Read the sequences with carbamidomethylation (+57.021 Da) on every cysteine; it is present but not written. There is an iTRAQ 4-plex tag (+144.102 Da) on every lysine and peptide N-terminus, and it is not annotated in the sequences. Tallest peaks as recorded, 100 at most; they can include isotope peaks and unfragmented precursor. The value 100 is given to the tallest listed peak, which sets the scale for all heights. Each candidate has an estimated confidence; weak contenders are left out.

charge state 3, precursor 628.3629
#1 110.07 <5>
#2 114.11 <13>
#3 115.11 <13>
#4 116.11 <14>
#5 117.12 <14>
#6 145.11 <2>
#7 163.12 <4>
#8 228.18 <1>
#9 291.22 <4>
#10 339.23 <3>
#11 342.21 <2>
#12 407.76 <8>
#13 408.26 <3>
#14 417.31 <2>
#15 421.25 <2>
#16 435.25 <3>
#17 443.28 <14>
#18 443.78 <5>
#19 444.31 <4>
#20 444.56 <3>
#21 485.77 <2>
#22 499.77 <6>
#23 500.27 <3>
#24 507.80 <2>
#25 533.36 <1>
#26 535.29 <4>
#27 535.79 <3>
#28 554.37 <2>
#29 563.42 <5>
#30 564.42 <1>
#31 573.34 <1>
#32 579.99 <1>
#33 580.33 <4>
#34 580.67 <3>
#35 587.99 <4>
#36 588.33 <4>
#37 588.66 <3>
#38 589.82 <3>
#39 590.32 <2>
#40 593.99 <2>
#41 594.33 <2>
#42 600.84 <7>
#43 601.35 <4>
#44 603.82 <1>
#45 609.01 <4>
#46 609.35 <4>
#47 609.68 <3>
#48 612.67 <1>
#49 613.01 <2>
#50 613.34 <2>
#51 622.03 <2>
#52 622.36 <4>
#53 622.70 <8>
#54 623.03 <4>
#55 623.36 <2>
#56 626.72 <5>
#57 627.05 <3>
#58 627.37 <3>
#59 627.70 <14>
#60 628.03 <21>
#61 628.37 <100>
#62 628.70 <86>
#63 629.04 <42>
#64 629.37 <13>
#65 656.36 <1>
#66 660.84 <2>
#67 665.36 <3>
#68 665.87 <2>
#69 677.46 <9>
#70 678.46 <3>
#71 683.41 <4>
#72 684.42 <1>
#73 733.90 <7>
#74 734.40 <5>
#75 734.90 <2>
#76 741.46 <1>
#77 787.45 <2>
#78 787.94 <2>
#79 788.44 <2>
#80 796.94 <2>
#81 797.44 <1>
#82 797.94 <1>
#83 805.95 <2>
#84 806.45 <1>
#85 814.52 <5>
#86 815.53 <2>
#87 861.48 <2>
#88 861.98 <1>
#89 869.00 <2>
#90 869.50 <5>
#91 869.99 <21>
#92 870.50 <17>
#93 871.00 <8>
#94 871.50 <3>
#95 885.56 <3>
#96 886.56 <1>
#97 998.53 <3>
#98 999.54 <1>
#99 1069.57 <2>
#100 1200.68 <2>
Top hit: KHEWEAHNKK - 99%
Mods: only the fixed ones
Chemical formula: C74[13C]12H135N23[15N]4O20
Theoretical neutral mass: 1882.0661 Da
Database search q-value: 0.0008
Source protein: Spectrin beta chain, non-erythrocytic 1 (SPTBN1, Q01082)
Protein positions: 2207-2216
Taxon: Homo sapiens
Measured neutral mass: 1882.067 Da
Order not shown by the fragments: none
Annotation:
* 291.22 = y1
* 563.42 = y2
* 677.46 = y3
* 339.23 = y3++
* 814.52 = y4
* 407.76 = y4++
* 885.56 = y5
* 443.28 = y5++
* 507.80 = y6++
* 1200.68 = y7
* 600.84 = y7++
* 665.36 = y8++
* 733.90 = y9++
* 417.31 = b1
* 554.37 = b2
* 683.41 = b3
* 342.21 = b3++
* 869.50 = b4
* 435.25 = b4++
* 998.53 = b5
* 499.77 = b5++
* 1069.57 = b6
* 535.29 = b6++
* 603.82 = b7++
* 660.84 = b8++
* 796.94 = b9++
* 656.36 = y8-H2O++
* 622.36 = p-H2O+++
* 622.70 = p-NH3+++
* 628.37 = p+++
* 110.07 = immonium H
* 145.11 = whole tag
* 114.11 = reporter ion
* 115.11 = reporter ion
* 116.11 = reporter ion
* 117.12 = reporter ion
* 408.26 = y4++ iso1
* 443.78 = y5++ iso1
* 500.27 = b5++ iso1
* 535.79 = b6++ iso1
* 564.42 = y2 iso1
* 601.35 = y7++ iso1
* 623.03 = p-NH3+++ iso1
* 623.36 = p-NH3+++ iso2
* 628.70 = p+++ iso1
* 629.04 = p+++ iso2
* 629.37 = p+++ iso3
* 665.87 = y8++ iso1
* 678.46 = y3 iso1
* 684.42 = b3 iso1
* 734.40 = y9++ iso1
* 734.90 = y9++ iso2
* 815.53 = y4 iso1
* 886.56 = y5 iso1
* 999.54 = b5 iso1

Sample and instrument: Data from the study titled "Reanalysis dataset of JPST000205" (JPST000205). Species: Homo sapiens. Sample details: strain: HCT116; material: cells; health: colorectal cancer; itraq mix: metastatic clone (116, 117) vs non-metastatic parent clone (114, 115). The digestion used trypsin. The data come from LTQ Orbitrap Velos.